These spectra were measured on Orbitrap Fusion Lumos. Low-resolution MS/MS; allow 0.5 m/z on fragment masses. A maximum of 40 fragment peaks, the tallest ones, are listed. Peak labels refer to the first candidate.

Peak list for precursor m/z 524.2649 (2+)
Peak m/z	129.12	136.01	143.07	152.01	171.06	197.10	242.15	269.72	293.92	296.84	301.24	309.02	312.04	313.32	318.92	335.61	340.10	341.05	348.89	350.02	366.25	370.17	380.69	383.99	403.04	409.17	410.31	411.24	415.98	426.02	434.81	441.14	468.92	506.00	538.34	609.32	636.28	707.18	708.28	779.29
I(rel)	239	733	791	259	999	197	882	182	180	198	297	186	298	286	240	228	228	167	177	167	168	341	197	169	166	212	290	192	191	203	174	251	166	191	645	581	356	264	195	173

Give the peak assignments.
301.24 (y3+ +PGK) | 636.28 (y6+ +PAS(+79.97)) | 318.92 (y6++) | 707.18 (y7+ +A) | 171.06 (b2+ +GL) | 242.15 (b3+ +A) | 129.12 (y1-H2O+) | 370.17 (y4-H3PO4+) | 538.34 (y6-H3PO4+) | 609.32 (y7-H3PO4+) | 143.07 (a2+)

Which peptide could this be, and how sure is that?
GLAVAPAS(+79.97)PGK, probability 99%

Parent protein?
NHS-like protein 3 (Nhsl3, A2A7S8), residues 536 to 546.

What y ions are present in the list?
y3, y6 and y7.

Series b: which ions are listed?
b2 and b3.

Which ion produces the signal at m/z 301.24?
The ion y3+ accounts for m/z 301.24: the last 3 residues (PGK), charge 1+.